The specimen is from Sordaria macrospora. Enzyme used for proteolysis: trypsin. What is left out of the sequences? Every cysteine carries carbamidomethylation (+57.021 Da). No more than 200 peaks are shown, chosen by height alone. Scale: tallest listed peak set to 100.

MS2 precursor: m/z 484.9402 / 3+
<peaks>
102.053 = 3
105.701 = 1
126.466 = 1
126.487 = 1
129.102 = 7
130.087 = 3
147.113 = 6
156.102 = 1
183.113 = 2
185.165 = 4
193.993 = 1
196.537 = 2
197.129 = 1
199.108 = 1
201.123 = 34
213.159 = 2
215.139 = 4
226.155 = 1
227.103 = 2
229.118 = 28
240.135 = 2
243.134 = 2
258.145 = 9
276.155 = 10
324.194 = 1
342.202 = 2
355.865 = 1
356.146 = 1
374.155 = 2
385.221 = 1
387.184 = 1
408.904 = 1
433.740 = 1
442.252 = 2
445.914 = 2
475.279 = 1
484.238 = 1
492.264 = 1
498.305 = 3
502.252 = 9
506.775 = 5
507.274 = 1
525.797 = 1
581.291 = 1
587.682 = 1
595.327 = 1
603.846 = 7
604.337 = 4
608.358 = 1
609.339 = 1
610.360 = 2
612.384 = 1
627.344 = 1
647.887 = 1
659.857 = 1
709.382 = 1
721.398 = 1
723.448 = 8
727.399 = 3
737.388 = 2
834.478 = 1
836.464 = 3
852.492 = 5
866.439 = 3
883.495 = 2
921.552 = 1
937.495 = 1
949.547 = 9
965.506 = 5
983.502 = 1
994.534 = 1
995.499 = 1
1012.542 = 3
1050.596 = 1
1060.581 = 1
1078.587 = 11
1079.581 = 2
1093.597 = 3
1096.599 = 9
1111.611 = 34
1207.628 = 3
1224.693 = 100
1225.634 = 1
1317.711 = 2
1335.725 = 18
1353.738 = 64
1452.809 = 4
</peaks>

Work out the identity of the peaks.
1224.693 = y10, 1353.738 = y11, 1111.611 = y9, 201.123 = a2, 229.118 = b2, 1335.725 = y11-18, 276.155 = y2, 502.252 = y4, 258.145 = y2-18, 603.846 = y10-18^2, 129.102 = y1-18, 147.113 = y1, 506.775 = y8^2, 604.337 = y10-17^2, 215.139 = int EI-28, 185.165 = int IV-28, 1452.809 = p, 727.399 = y6, 1012.542 = y8, 130.087 = y1-17, 1093.597 = y9-18, 498.305 = int IVER, 442.252 = y7^2, 342.202 = b3, 213.159 = int IV, 883.495 = y7, 243.134 = int EI, 227.103 = int PE, 484.238 = y4-18, 356.146 = int PEE, 385.221 = int VER, 226.155 = int PK, 408.904 = y10^3, 994.534 = y8-18, 507.274 = y8^2 M+1, 433.740 = y7-17^2, 709.382 = b6-17, 387.184 = y3-18, 199.108 = int PE-28, 581.291 = int PKPEE, 324.194 = b3-18

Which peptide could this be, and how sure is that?
VEIVERPKPEEK, probability 0.99